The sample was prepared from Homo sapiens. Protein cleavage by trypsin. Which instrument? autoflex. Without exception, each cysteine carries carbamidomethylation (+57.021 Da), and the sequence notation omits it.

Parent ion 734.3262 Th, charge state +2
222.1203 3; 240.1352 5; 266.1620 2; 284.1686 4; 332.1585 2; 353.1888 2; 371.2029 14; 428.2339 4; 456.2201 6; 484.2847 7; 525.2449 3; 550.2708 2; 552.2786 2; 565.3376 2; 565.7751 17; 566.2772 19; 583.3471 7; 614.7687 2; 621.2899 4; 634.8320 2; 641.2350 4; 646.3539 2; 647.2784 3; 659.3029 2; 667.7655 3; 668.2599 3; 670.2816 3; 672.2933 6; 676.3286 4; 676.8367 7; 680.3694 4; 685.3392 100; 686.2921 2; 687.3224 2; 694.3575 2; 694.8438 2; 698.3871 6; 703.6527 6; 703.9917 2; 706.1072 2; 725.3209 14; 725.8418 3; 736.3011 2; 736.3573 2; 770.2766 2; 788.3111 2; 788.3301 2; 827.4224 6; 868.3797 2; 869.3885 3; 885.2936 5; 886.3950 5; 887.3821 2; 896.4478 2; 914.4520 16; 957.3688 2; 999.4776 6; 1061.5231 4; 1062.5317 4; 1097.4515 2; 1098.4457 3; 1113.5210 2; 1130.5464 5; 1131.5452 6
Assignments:
* 284.1686 = y2
* 371.2029 = y3
* 484.2847 = y4
* 583.3471 = y5
* 698.3871 = y6
* 827.4224 = y7
* 914.4520 = y8
* 1061.5231 = y9
* 614.7687 = y10^2+
* 240.1352 = b2
* 641.2350 = b5
* 770.2766 = b6
* 885.2936 = b7
* 1097.4515 = b9
* 266.1620 = y2-H2O
* 353.1888 = y3-H2O
* 565.3376 = y5-H2O
* 680.3694 = y6-H2O
* 896.4478 = y8-H2O
* 1130.5464 = y10-H3PO4
* 565.7751 = y10-H3PO4^2+
* 222.1203 = b2-H2O
* 456.2201 = b4-H3PO4
* 672.2933 = b6-H3PO4
* 886.3950 = b8-H3PO4
* 999.4776 = b9-H3PO4
* 685.3392 = precursor-H3PO4^2+
* 725.3209 = precursor-H2O^2+
* 566.2772 = y10-H3PO4^2+ isotope
* 1062.5317 = y9 isotope
* 1098.4457 = b9 isotope
* 1131.5452 = y10-H3PO4 isotope
Candidate: (-17.03)-QKS(+79.97)FSEDVISHK (confidence 0.99)
Formula: C61H95N16O24P
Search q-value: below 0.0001
From protein: Dystonin (DST, Q03001)
Location: 3966-3977
Protein's organism: Homo sapiens
Order not shown by the fragments: Q1-K2, H11-K12